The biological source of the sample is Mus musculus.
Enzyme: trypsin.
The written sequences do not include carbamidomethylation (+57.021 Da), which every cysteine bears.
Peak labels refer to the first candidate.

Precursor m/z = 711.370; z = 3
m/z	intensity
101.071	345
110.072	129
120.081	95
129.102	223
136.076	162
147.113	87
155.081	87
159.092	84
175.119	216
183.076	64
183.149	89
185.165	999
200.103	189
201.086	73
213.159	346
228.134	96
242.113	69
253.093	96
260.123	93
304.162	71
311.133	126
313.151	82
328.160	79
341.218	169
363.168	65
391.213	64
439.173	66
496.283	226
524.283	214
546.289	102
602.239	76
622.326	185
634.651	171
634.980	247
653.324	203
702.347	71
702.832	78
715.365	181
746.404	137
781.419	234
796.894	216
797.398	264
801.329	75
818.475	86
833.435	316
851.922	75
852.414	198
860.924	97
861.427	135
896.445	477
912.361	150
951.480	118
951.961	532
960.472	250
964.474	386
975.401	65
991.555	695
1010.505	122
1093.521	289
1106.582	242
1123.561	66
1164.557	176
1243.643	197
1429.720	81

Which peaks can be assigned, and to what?
175.119: y1 +R | 524.283: y4 +SVY | 653.324: y5 +E | 781.419: y6 +K | 391.213: y6++ | 991.555: y8 +PI | 496.283: y8++ | 1106.582: y9 +D | 1243.643: y10 +H | 622.326: y10++ | 1429.720: y11 +W | 715.365: y11++ | 796.894: y12++ +Y | 860.924: y13++ +Q | 896.445: y14++ +A | 960.472: y15++ +Q | 213.159: b2 +LV | 341.218: b3 +Q | 851.922: y13-H2O++ | 852.414: y13-NH3++ | 951.961: y15-NH3++ | 185.165: a2 | 200.103: int QA | 228.134: int VQ | 253.093: int HD | 328.160: int QAQ | 363.168: int AQY | 439.173: int WHD | 602.239: int YWHD | 101.071: imm. Q | 110.072: imm. H | 136.076: imm. Y | 159.092: imm. W | 797.398: y12++ M+1 | 861.427: y13++ M+1

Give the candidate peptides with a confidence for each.
LVQAQYWHDPIKESVYR
P(correct): 0.99

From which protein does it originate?
Palmitoyl-protein thioesterase 1 (Ppt1, O88531), residues 180 to 196.

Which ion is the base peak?
mz=185.165; ion=a2; description=the first 2 residues (LV), charge 1+, minus CO